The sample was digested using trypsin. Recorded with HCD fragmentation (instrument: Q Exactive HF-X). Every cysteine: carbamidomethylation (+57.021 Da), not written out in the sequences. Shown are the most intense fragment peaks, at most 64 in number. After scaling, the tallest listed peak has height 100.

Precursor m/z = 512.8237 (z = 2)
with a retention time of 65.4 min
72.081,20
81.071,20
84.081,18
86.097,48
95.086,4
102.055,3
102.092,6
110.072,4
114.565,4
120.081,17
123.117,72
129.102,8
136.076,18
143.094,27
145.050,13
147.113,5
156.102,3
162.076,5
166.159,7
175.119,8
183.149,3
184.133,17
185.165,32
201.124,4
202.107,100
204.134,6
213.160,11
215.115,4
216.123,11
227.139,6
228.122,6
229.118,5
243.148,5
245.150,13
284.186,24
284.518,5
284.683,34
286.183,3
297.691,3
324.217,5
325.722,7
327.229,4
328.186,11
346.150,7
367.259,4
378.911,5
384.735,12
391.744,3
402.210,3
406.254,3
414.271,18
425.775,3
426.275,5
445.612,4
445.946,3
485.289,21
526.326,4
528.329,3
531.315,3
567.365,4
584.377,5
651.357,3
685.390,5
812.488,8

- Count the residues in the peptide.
  10 residues in total.

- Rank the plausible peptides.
  VLDLVAPIGK [very strong, 99%]

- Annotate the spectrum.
    147.113 y1
  204.134 y2
  414.271 y4
  584.377 y6
  812.488 y8
  213.160 b2
  328.186 b3
  129.102 y1-H2O
  185.165 a2
  72.081 imm. V
  84.081 imm. K-NH3
  86.097 imm. L/I

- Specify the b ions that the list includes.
  b2 and b3.

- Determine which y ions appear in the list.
  y1, y2, y4, y6 and y8.

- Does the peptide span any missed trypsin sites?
  Count: 0.